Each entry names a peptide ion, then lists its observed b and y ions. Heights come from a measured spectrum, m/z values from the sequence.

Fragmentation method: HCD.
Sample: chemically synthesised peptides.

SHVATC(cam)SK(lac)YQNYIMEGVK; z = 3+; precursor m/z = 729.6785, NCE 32
147.113 1000 y1 | 225.098 453 b2 | 303.203 271 y3 | 324.167 587 b3 | 395.204 151 b4 | 432.245 276 y4 | 496.251 234 b5 | 553.750 39 b9(2+) |
563.286 729 y5 | 622.803 104 y10(2+) | 766.377 11 y12(2+) | 839.433 231 y7 | 953.476 279 y8 | 981.969 279 y16(2+) | 1081.535 224 y9 | 1106.494 63 b9 |
1244.598 157 y10

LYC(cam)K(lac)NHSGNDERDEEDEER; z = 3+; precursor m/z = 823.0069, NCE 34
175.119 446 y1 | 304.162 550 y2 | 539.226 200 y8(2+) | 603.747 1000 y9(2+) | 746.793 340 y12(2+) | 790.309 328 y13(2+) | 831.352 228 b13(2+) | 858.838 334 y14(2+) |
915.860 685 y15(2+) | 1015.918 277 y16(2+)

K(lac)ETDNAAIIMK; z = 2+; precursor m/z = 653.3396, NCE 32
147.113 574 y1 | 278.153 759 y2 | 330.166 688 b2 | 366.164 32 b6(2+) | 391.237 642 y3 | 401.682 47 b7(2+) | 431.214 240 b3 | 438.236 1 y8(2+) |
458.225 37 b8(2+) | 504.321 241 y4 | 514.767 5 b9(2+) | 546.241 72 b4 | 575.359 149 y5 | 646.396 125 y6 | 660.284 46 b5 | 731.321 73 b6 |
760.439 179 y7 | 802.358 130 b7 | 875.466 224 y8 | 915.442 97 b8 | 976.513 1000 y9 | 1028.526 19 b9 | 1105.556 274 y10 | 1159.566 4 b10

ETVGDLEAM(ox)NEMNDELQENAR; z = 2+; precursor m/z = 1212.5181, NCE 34
175.119 807 y1 | 231.098 492 b2 | 246.156 305 y2 | 360.199 871 y3 | 489.242 797 y4 | 502.214 308 b5 | 617.300 1000 y5 | 730.384 403 y6 |
859.427 877 y7 | 974.454 386 y8 | 1088.497 820 y9 | 1219.537 610 y10 | 1348.580 399 y11 | 1462.623 476 y12

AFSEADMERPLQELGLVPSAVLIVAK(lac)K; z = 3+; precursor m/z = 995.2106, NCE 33
147.113 50 y1 | 219.113 98 b2 | 306.145 39 b3 | 347.229 61 y2 | 418.266 121 y3 | 435.187 32 b4 | 517.334 166 y4 | 549.350 91 y10(2+) |
630.419 137 y5 | 688.319 46 b12(2+) | 743.503 120 y6 | 752.840 102 b13(2+) | 837.893 91 b15(2+) | 842.571 72 y7 | 894.435 35 b16(2+) | 913.608 48 y8 |
1000.640 78 y9 | 1037.436 193 b9 | 1097.693 1000 y10 | 1196.761 81 y11 | 1247.573 68 b11 | 1366.867 65 y13 | 1375.631 48 b12 | 1504.674 57 b13 |
1674.779 96 b15 | 1787.863 54 b16 | 1886.932 57 b17

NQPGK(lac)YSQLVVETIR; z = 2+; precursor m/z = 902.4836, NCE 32
175.119 238 y1 | 243.109 430 b2 | 288.203 68 y2 | 340.162 51 b3 | 389.251 182 y3 | 397.183 30 b4 | 415.261 2 y7(2+) | 597.299 76 b5 |
617.362 378 y5 | 704.396 20 y11(2+) | 708.362 15 b12(2+) | 716.430 342 y6 | 732.906 12 y12(2+) | 760.362 88 b6 | 781.433 1000 y13(2+) | 829.514 205 y7 |
847.394 29 b7 | 957.573 148 y8 | 975.453 21 b8 | 1044.605 649 y9 | 1088.537 18 b9 | 1207.668 757 y10 | 1286.674 10 b11 | 1407.784 64 y11 |
1464.806 139 y12 | 1561.858 734 y13

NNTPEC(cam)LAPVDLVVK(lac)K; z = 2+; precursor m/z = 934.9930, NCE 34
147.113 254 y1 | 229.093 1000 b2 | 330.141 303 b3 | 347.229 688 y2 | 446.297 432 y3 | 545.366 140 y4 | 658.450 181 y5 | 773.477 73 y6 |
969.598 698 y8 | 1040.635 364 y9 | 1153.719 204 y10

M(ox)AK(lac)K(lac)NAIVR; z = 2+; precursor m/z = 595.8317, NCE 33
175.119 334 y1 | 219.080 97 b2 | 274.187 262 y2 | 386.737 28 y6(2+) | 387.271 154 y3 | 419.196 304 b3 | 458.309 213 y4 | 486.795 173 y7(2+) |
522.314 34 y8(2+) | 572.352 640 y5 | 619.312 23 b4 | 733.355 15 b5 | 772.468 1000 y6 | 804.392 34 b6 | 917.476 9 b7 | 972.584 621 y7 |
1043.621 219 y8